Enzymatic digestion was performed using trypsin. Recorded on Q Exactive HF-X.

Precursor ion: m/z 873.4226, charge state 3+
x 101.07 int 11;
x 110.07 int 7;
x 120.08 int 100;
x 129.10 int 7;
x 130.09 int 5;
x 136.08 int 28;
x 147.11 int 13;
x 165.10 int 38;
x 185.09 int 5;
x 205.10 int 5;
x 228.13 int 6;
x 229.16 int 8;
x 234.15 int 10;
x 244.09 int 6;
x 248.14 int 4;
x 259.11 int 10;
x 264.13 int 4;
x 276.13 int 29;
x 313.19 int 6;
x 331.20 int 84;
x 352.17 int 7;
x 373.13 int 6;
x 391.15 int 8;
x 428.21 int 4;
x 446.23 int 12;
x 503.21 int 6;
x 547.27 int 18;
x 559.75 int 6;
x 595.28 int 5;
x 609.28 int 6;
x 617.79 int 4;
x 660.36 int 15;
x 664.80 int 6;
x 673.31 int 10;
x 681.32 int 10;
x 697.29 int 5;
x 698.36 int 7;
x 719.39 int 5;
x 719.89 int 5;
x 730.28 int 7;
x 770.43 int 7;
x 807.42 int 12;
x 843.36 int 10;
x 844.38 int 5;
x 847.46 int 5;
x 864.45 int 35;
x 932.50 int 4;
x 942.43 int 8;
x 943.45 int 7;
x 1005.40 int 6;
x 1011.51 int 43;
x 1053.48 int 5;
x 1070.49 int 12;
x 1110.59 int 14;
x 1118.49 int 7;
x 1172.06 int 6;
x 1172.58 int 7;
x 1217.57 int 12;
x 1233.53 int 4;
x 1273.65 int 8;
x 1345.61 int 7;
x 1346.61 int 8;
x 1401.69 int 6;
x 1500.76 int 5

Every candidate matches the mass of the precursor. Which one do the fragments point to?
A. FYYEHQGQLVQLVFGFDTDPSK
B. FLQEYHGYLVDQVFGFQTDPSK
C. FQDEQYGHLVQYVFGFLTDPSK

Candidate C, FQDEQYGHLVQYVFGFLTDPSK. How many b and y ions match? 5 for A, 6 for B and 23 for C.

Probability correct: 0.99
Fragment assignments:
147.11	y1
234.15	y2
331.20	y3
446.23	y4
547.27	y5
660.36	y6
807.42	y7
864.45	y8
1011.51	y9
1110.59	y10
1273.65	y11
1401.69	y12
1500.76	y13
1172.06	y20^2
276.13	b2
1005.40	b8
503.21	b8^2
1118.49	b9
559.75	b9^2
1217.57	b10
609.28	b10^2
1345.61	b11
673.31	b11^2
129.10	y1-H2O
130.09	y1-NH3
313.19	y3-H2O
428.21	y4-H2O
259.11	b2-NH3
664.80	b11-NH3^2
248.14	a2
185.09	internal PS
205.10	internal FG
228.13	internal VQ
244.09	internal QD
352.17	internal FGF
373.13	internal QDE
101.07	imm Q
110.07	imm H
120.08	imm F
136.08	imm Y